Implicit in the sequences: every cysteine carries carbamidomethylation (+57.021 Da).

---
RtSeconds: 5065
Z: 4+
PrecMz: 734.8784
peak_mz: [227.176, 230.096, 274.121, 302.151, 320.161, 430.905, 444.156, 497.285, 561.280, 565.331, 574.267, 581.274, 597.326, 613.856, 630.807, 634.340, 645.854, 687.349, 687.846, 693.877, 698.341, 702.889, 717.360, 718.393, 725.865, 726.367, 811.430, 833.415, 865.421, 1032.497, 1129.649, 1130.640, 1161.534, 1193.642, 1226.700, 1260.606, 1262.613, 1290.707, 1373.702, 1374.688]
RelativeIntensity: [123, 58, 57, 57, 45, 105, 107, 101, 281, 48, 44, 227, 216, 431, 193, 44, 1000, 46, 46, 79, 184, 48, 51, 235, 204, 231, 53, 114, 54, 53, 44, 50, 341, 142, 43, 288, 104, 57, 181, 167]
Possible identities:
#1 LLADHPAPGCEVLICPPATLIHPM[Oxidation]AAR | 99%
PTMs: oxidation on M24
Chemical formula: C129H210N36O36S3
Monoisotopic mass: 2935.4871 Da
Bonds covered: 13 of 26
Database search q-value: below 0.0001
Species: Paracoccus denitrificans
Order not fixed by the main ion series: A3-D4, H5-A7, P8-C10, P17-L20, P23-R27
Peak identities: [(561.28, "y5"), (698.34, "y6"), (811.43, "y7"), (1193.64, "y11"), (597.33, "y11 2+"), (1290.71, "y12"), (645.85, "y12 2+"), (430.91, "y12 3+"), (725.87, "y13 2+"), (1262.61, "y23 2+"), (227.18, "b2"), (718.39, "b7"), (1032.50, "b10"), (1161.53, "b11"), (581.27, "b11 2+"), (1260.61, "b12"), (630.81, "b12 2+"), (1373.70, "b13"), (687.35, "b13 2+"), (497.29, "y5-CH4SO"), (634.34, "y6-CH4SO"), (1129.65, "y11-CH4SO"), (565.33, "y11-CH4SO 2+"), (1226.70, "y12-CH4SO"), (613.86, "y12-CH4SO 2+"), (717.36, "y13-NH3 2+"), (274.12, "int IC"), (444.16, "int PGCE"), (687.85, "b13 2+ isotope"), (726.37, "y13 2+ isotope")]

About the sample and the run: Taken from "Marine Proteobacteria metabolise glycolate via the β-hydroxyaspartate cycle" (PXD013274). Source organism: Paracoccus denitrificans PD1222. The sample: strain: PD1222; material: cells; time: mid-exponential phase; extract: SDS lysate, tryptic peptides (SP3). Proteolysis: trypsin. Acquisition instrument: Q Exactive.